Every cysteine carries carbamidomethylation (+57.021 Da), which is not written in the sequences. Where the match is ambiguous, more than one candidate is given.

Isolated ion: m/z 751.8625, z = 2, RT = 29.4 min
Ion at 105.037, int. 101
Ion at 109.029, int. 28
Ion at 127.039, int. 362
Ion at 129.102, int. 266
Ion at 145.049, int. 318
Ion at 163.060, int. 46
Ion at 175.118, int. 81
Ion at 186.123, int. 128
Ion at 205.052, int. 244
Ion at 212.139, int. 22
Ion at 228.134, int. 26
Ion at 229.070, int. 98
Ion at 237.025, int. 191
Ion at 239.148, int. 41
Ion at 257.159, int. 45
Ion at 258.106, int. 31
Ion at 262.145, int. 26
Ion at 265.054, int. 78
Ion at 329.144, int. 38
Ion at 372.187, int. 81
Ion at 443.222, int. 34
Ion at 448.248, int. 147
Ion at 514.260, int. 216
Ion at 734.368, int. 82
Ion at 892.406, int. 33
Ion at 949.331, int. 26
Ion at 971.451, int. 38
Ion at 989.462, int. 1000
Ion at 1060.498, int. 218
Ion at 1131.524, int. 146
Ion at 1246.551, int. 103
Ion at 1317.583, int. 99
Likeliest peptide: GKADAAPSGQGDSVSR
Reliability: 99%
Error: -1.1 ppm
Share of listed intensity explained: 56%
Bond coverage: 8 of 15
Protein: G protein-regulated inducer of neurite outgrowth 1 (GPRIN1, H9FPJ5)
Species: Macaca mulatta
Order not fixed by the main ion series: G1-K2, S8-D12, S13-S15
Assignments: y1 (175.118), b2 (186.123), b3-18 (239.148), b3 (257.159), internal ADA (258.106), internal ADAA (329.144), b4 (372.187), b5 (443.222), y4 (448.248), b6 (514.260), y9 (892.406), y10-18 (971.451), y10 (989.462), y11 (1060.498), y12 (1131.524), y13 (1246.551), y14 (1317.583)

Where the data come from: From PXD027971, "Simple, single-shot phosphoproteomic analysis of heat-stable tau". The study's record names Macaca mulatta and Rattus norvegicus. Sample conditions: material: dorsolateral prefrontal cortex; time: 19.5 years of age; age group: aged, low tau phosphorylation; extract: heat-stable fraction, total lysate (unenriched). The proteins were cleaved with trypsin. Measured on Q Exactive.